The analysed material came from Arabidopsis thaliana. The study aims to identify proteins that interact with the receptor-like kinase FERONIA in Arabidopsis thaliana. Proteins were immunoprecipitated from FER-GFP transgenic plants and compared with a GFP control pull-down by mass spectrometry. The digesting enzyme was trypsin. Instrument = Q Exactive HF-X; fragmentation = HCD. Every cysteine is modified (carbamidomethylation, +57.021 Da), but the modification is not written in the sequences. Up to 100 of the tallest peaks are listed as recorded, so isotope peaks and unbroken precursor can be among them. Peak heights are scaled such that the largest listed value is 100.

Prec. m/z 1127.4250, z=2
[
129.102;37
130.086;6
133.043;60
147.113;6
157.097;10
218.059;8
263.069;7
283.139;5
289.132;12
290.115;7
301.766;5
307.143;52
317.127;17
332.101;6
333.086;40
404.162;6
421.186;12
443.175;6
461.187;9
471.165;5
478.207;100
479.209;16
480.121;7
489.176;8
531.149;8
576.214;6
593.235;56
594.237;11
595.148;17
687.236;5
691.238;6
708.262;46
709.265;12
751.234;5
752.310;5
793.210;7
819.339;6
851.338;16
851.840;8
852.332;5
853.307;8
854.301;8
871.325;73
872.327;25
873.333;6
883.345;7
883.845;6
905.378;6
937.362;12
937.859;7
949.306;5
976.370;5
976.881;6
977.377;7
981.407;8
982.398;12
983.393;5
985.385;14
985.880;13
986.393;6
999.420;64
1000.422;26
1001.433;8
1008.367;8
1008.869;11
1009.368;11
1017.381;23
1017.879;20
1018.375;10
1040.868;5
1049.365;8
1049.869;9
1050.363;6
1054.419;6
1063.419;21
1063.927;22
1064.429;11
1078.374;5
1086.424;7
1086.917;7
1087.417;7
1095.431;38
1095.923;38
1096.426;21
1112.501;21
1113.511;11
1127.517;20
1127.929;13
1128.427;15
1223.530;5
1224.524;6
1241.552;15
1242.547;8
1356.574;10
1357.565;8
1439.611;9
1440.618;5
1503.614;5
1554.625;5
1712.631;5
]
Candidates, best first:
1) GVCGDM[Oxidation]DM[Oxidation]DEIKYDDGNCK [high]
Backbone bonds with an ion: 15 of 18
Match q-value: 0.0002
Measured neutral mass: 2252.835 Da
Peak identities: a(2)+ 129.102 | y(1)-NH3+ 130.086 | C(cam) immonium 133.043 | y(1)+ 147.113 | b(2)+ 157.097 | int CG 218.059 | int DM[Oxidation] 263.069 | a(3)+ 289.132 | y(2)-NH3+ 290.115 | y(2)+ 307.143 | b(3)+ 317.127 | int GNC 332.101 | int CGD 333.086 | y(3)-NH3+ 404.162 | y(3)+ 421.186 | b(5)-H2O+ 471.165 | y(4)+ 478.207 | y(4)+ isotope 479.209 | int CGDM[Oxidation] 480.121 | b(5)+ 489.176 | y(5)-NH3+ 576.214 | y(5)+ 593.235 | y(5)+ isotope 594.237 | b(7)-CH4SO+ 687.236 | y(6)-NH3+ 691.238 | y(6)+ 708.262 | y(6)+ isotope 709.265 | b(7)+ 751.234 | y(12)++ 752.310 | y(14)-CH4SO++ 851.338 | y(14)-CH4SO++ isotope 851.840 | y(7)-H2O+ 853.307 | y(7)+ 871.325 | y(7)+ isotope 872.327 | y(7)+ 2nd isotope 873.333 | y(14)++ 883.345 | y(14)++ isotope 883.845 | b(9)-CH4SO+ 949.306 | y(8)-H2O+ 981.407 | y(8)-NH3+ 982.398 | y(8)-NH3+ isotope 983.393 | y(8)+ 999.420 | y(8)+ isotope 1000.422 | y(8)+ 2nd isotope 1001.433 | y(17)-NH3++ 1040.868 | p-CH4SO++ 1095.431 | y(9)+ 1112.501 | y(9)+ isotope 1113.511 | y(10)-H2O+ 1223.530 | y(10)-NH3+ 1224.524 | y(10)+ 1241.552 | y(10)+ isotope 1242.547 | y(11)+ 1356.574 | y(12)-CH4SO+ 1439.611 | y(12)-CH4SO+ isotope 1440.618 | y(12)+ 1503.614 | b(15)-CH4SO+ 1712.631